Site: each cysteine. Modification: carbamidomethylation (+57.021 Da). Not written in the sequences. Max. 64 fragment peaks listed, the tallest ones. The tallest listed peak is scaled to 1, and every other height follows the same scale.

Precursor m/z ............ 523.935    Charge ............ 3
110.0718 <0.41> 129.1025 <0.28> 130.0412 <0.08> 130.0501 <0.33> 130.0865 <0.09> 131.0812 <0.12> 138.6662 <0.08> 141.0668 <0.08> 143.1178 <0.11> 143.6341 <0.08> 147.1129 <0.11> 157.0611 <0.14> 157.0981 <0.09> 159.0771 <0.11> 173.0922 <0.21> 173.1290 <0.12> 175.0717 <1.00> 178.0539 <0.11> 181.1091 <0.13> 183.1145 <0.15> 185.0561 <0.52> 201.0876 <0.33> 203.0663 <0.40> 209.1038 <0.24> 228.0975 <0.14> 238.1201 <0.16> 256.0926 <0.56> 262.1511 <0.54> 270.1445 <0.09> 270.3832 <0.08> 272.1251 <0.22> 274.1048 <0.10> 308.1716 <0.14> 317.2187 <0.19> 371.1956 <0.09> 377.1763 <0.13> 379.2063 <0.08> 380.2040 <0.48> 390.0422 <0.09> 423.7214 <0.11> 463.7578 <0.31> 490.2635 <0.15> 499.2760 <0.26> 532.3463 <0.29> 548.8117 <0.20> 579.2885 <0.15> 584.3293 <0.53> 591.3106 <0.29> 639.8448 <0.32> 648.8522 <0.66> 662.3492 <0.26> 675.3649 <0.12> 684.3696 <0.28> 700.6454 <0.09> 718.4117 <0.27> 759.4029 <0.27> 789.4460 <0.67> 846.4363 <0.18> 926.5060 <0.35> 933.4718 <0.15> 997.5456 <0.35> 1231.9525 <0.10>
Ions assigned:
110.07,imm. H
129.10,y1-H2O
130.09,y1-NH3
131.08,int SA-CO
141.07,int SA-H2O
147.11,y1
159.08,int SA
173.09,int AE-CO
175.07,a2
181.11,int AH-CO
185.06,b2-H2O
201.09,int AE
203.07,b2
209.10,int AH
256.09,b3-H2O
272.13,int AEA
274.10,b3
308.17,int VAH
317.22,y3
371.20,int AEAV
463.76,y9++
499.28,y10++
532.35,y5
548.81,y11++
584.33,y12++
639.84,y13-H2O++
648.85,y13++
675.36,y14-H2O++
684.37,y14++
718.41,y7
789.45,y8
926.51,y9
997.55,y10
Possible identities:
1. DSAEAVAHAADSKGLK, probability 99%
PTMs: none | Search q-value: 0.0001 | Measured neutral mass: 1568.783 Da | Residues whose order the peaks leave open: D1-S2, A10-D11, S12-K13, G14-L15

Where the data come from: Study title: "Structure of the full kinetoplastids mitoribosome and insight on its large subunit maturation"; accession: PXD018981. The study covers Leishmania tarentolae and Trypanosoma cruzi cruzi. Enzymatic digestion was performed using trypsin. These spectra were measured on Q Exactive.